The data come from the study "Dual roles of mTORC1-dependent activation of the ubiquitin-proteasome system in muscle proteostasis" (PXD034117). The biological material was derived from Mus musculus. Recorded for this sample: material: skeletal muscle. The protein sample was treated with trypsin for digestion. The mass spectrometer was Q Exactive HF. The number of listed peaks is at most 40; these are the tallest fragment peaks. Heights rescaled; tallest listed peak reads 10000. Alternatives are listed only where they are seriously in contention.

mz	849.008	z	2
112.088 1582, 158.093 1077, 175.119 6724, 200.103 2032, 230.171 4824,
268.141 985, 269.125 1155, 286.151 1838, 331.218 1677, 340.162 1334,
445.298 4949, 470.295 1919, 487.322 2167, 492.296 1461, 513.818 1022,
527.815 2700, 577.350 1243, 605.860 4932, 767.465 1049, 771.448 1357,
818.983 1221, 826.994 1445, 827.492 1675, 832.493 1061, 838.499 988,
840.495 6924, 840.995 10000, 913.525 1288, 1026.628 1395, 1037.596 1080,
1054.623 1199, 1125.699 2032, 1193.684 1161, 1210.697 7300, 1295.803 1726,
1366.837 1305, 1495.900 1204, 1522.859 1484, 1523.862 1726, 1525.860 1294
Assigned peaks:
112.088	immonium R-NH3
158.093	y1-NH3
175.119	y1
200.103	int(AQ)
230.171	tag ion
286.151	y2-NH3
331.218	b1
470.295	b2-NH3
487.322	b2
492.296	b8^2+
527.815	b9^2+
577.350	b10^2+
605.860	b11^2+
767.465	b5-NH3
771.448	y8
838.499	b6-NH3
840.495	p-NH3^2+
840.995	p-NH3^2+ iso1
913.525	y10
1026.628	a9
1037.596	b9-NH3
1054.623	b9
1193.684	b11-NH3
Candidates:
1) [TMT6plex]-TRPTVAAGAVGLAQR (very strong)
Molecular formula: C70[13C]4H130N23[15N]O21; Matched intensity: 65%; Cleavages seen: 9 of 14; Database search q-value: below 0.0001